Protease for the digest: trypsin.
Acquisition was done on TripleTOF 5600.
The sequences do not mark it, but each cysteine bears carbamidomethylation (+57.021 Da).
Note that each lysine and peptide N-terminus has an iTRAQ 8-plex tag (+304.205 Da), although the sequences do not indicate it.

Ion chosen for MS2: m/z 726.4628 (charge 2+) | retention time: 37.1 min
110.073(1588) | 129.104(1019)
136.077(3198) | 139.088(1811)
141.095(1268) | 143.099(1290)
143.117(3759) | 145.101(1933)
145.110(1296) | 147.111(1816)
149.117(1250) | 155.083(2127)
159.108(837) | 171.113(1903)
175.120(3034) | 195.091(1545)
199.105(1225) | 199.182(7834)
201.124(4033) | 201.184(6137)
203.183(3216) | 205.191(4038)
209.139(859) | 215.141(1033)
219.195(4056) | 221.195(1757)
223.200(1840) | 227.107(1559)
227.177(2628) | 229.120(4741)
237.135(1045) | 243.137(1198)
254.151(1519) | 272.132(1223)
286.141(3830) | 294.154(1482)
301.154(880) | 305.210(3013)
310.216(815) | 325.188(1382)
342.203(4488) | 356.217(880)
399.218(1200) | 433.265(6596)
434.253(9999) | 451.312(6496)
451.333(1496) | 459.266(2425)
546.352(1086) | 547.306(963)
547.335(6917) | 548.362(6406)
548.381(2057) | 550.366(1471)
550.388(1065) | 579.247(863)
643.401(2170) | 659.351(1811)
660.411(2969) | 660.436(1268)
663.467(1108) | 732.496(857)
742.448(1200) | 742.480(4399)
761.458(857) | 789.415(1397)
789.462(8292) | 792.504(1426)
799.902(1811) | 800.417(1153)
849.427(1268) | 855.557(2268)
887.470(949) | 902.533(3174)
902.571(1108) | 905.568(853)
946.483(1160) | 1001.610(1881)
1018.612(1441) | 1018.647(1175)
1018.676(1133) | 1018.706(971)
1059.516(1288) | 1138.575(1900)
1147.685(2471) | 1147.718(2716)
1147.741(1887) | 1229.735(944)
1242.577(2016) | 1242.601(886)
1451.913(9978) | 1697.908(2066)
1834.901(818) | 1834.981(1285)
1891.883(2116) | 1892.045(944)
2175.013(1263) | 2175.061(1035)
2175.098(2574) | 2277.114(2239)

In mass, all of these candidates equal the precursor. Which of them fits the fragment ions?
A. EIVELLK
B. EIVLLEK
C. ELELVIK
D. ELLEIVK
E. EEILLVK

(D)
How many b and y ions does each candidate match? 5 for A, 5 for B, 7 for C, 11 for D and 8 for E.

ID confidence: secure, 99%
Assigned peaks: {"y1": 451.31, "y2": 550.39, "y3": 663.47, "y4": 792.50, "y6": 1018.68, "b1": 434.25, "b2": 547.34, "b3": 660.41, "b4": 789.46, "b5": 902.53, "b6": 1001.61, "precursor": 1451.91, "tag ion": 305.21}